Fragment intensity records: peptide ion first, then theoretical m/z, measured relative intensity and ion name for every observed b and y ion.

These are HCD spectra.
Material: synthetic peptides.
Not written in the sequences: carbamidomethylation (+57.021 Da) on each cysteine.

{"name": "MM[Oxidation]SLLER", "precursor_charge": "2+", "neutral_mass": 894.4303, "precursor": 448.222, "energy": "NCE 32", "mz_array": [175.119, 279.083, 304.162, 366.115, 382.702, 417.246, 530.330, 617.362, 764.397], "intensity_array": [190, 120, 80, 30, 30, 200, 170, 999, 200], "ann": ["y1", "b2", "y2", "b3", "y6++", "y3", "y4", "y5", "y6"]}

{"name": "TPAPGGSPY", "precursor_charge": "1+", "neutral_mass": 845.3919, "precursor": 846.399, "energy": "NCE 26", "mz_array": [199.108, 270.145, 279.134, 366.166, 367.198, 424.219, 481.241, 568.273, 577.262, 648.299, 745.352], "intensity_array": [20, 30, 140, 30, 20, 30, 60, 400, 999, 210, 60], "ann": ["b2", "b3", "y2", "y3", "b4", "b5", "b6", "b7", "y6", "y7", "y8"]}

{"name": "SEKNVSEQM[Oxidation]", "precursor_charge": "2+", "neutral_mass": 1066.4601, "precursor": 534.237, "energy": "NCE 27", "mz_array": [166.053, 217.082, 294.112, 345.177, 423.154, 451.714, 459.220, 510.186, 558.288, 609.255, 645.320, 723.298, 774.363, 851.393, 902.421], "intensity_array": [999, 210, 420, 60, 60, 40, 140, 360, 619, 50, 180, 70, 310, 320, 350], "ann": ["y1", "b2", "y2", "b3", "y3", "b8++", "b4", "y4", "b5", "y5", "b6", "y6", "b7", "y7", "b8"]}

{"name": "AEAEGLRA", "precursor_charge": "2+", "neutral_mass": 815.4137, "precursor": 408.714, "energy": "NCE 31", "mz_array": [201.087, 246.156, 272.124, 359.240, 416.262, 545.304, 616.341, 727.373, 745.384], "intensity_array": [559, 50, 40, 30, 500, 400, 999, 60, 100], "ann": ["b2", "y2", "b3", "y3", "y4", "y5", "y6", "b7", "y7"]}

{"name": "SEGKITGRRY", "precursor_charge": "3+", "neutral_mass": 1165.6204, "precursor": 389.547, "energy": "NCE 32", "mz_array": [217.082, 326.680, 338.182, 383.222, 447.269, 475.780, 540.301, 652.353, 765.437], "intensity_array": [100, 60, 20, 240, 70, 999, 230, 30, 10], "ann": ["b2", "y5++", "y2", "y6++", "y7++", "y8++", "y9++", "y5", "y6"]}

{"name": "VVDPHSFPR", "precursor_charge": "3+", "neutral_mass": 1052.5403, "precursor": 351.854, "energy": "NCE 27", "mz_array": [175.119, 199.144, 272.172, 314.171, 322.169, 370.696, 419.240, 428.209, 477.743, 506.272, 643.331, 740.384], "intensity_array": [150, 70, 30, 40, 539, 999, 70, 70, 90, 569, 170, 120], "ann": ["y1", "b2", "y2", "b3", "y5++", "y6++", "y3", "y7++", "y8++", "y4", "y5", "y6"]}

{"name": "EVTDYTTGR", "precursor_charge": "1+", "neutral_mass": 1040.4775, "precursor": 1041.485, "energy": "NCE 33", "mz_array": [175.119, 229.118, 232.140, 333.188, 434.236, 445.193, 597.299, 608.256, 709.304, 712.326, 813.374, 912.442], "intensity_array": [150, 50, 50, 50, 50, 100, 999, 60, 40, 50, 20, 100], "ann": ["y1", "b2", "y2", "y3", "y4", "b4", "y5", "b5", "b6", "y6", "y7", "y8"]}

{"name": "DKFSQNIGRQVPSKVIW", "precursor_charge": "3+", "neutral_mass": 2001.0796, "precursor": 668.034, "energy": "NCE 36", "mz_array": [205.097, 244.129, 318.181, 391.198, 478.230, 523.773, 587.802, 637.336, 729.378, 793.426, 842.960, 879.986, 1174.596, 1273.665], "intensity_array": [999, 467, 558, 363, 104, 78, 195, 260, 234, 311, 195, 65, 65, 234], "ann": ["y1", "b2", "y2", "b3", "b4", "b9++", "b10++", "b11++", "b13++", "b14++", "b15++", "y15++", "b10", "b11"]}

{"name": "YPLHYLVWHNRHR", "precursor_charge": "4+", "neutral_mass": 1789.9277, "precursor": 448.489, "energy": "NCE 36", "mz_array": [175.119, 312.178, 360.194, 453.234, 473.250, 502.768, 511.266, 559.310, 582.322, 640.842, 709.371, 765.913], "intensity_array": [739, 190, 150, 380, 420, 470, 140, 599, 60, 999, 539, 250], "ann": ["y1", "y2", "y5++", "y6++", "y10+++", "y7++", "b4", "y8++", "y4", "y9++", "y10++", "y11++"]}

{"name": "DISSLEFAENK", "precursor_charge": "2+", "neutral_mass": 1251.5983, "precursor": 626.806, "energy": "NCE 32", "mz_array": [147.113, 229.118, 261.156, 316.150, 390.198, 403.182, 425.719, 461.235, 516.266, 608.304, 645.309, 737.346, 850.430, 937.463, 1024.495], "intensity_array": [70, 659, 320, 130, 190, 40, 20, 300, 20, 430, 20, 460, 230, 300, 999], "ann": ["y1", "b2", "y2", "b3", "y3", "b4", "y7++", "y4", "b5", "y5", "b6", "y6", "y7", "y8", "y9"]}